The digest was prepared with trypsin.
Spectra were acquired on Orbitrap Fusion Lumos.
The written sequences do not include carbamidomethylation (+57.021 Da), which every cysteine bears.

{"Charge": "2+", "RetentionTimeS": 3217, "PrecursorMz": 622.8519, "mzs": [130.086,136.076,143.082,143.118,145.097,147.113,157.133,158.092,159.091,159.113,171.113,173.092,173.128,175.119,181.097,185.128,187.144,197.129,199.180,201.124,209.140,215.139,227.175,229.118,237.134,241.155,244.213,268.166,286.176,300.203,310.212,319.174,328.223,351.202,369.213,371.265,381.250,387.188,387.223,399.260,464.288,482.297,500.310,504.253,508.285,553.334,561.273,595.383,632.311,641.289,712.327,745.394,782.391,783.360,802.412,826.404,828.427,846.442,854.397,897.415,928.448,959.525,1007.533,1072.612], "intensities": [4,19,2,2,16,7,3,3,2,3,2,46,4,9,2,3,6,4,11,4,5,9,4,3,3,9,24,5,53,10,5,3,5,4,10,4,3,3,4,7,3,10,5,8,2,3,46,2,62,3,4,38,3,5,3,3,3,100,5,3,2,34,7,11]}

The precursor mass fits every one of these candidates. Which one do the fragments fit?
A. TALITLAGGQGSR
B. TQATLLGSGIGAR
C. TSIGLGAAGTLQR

Option A, TALITLAGGQGSR. Matches among the b and y ions: 13 for A, 1 for B and 2 for C.

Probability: 99%
Assigned peaks: 145.097 a2, 157.133 internal AL-CO, 158.092 y1-NH3, 173.092 b2, 175.119 y1, 185.128 internal AL, 187.144 internal IT-CO, 197.129 internal IT-H2O, 199.180 internal LI-CO, 215.139 internal IT, 227.175 internal LI, 268.166 b3-H2O, 286.176 b3, 310.212 internal LIT-H2O, 319.174 y3, 328.223 internal LIT, 371.265 a4, 381.250 b4-H2O, 399.260 b4, 482.297 b5-H2O, 500.310 b5, 504.253 y5, 561.273 y6, 595.383 b6-H2O, 632.311 y7, 745.394 y8, 828.427 y9-H2O, 846.442 y9, 959.525 y10, 1072.612 y11
Probable second peptide in the scan: ERPEEAAALDYTIEEK [z=3] - 147.113 y1, 641.289 b5, 712.327 b6, 782.391 y6, 783.360 b7, 854.397 b8, 897.415 y7